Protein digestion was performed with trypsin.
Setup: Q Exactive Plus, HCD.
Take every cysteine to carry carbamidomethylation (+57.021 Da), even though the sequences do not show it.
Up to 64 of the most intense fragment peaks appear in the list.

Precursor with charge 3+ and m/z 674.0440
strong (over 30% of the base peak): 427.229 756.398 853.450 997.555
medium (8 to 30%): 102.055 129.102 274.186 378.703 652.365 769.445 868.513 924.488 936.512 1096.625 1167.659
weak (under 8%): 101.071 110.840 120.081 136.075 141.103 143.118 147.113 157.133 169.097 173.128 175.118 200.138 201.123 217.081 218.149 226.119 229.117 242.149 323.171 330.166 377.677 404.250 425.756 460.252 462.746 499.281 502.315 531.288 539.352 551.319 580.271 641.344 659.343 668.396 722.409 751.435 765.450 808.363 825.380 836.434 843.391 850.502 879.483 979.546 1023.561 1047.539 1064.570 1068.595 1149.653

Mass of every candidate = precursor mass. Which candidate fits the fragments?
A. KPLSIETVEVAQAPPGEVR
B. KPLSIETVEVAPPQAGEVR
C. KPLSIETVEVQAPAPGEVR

Option B, KPLSIETVEVAPPQAGEVR. Compare the matched b and y ions: 16 for A, 20 for B and 13 for C.

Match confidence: 99%
Marked peaks: {"imm(Q)": 101.071, "imm(E)": 102.055, "AP-CO internal": 141.103, "AP internal": 169.097, "LS-CO internal": 173.128, "y1": 175.118, "LS internal": 201.123, "PQ internal": 226.119, "VE internal": 229.117, "y2": 274.186, "PPQ internal": 323.171, "SIE internal": 330.166, "y7++": 378.703, "b8-H2O++": 425.756, "y8++": 427.229, "y4": 460.252, "y9++": 462.746, "b9++": 499.281, "y5": 531.288, "b5": 539.352, "PPQAGE internal": 580.271, "PLSIET internal": 641.344, "y6": 659.343, "b6": 668.396, "b7-H2O": 751.435, "y7": 756.398, "b7": 769.445, "b8-H2O": 850.502, "y8": 853.450, "b8": 868.513, "y9": 924.488, "b9-H2O": 979.546, "b9": 997.555, "y10": 1023.561, "b10": 1096.625, "b11-H2O": 1149.653, "b11": 1167.659}
Apparently also in the isolation window: ENNKNTAALQGNITFSVAK [z=3] - y1 147.113, y2 218.149, y4 404.250, y5 551.319, y6 652.365, y7 765.450, b8 843.391, y9 936.512, y10 1064.570